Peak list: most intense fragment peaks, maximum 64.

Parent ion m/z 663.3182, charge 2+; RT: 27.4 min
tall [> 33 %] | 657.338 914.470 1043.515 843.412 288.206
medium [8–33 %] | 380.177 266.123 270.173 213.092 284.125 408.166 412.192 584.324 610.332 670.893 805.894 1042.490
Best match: DPAGAAWPADAQR
How sure: probable, 90%
Theoretical neutral mass: 1324.6160 Da
Error: +4.4 ppm
Share of listed intensity explained: 54%
Observed mass: 1324.622 Da
Peak labels: 213.092: b2; 266.123: b3-18; 284.125: b3; 412.192: b5; 657.338: y6; 843.412: y7; 914.470: y8; 1042.490: y10

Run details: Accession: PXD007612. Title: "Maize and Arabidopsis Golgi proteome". Species in the dataset: Arabidopsis thaliana and Zea mays. The protease used was trypsin. The instrument in this experiment was TripleTOF 5600.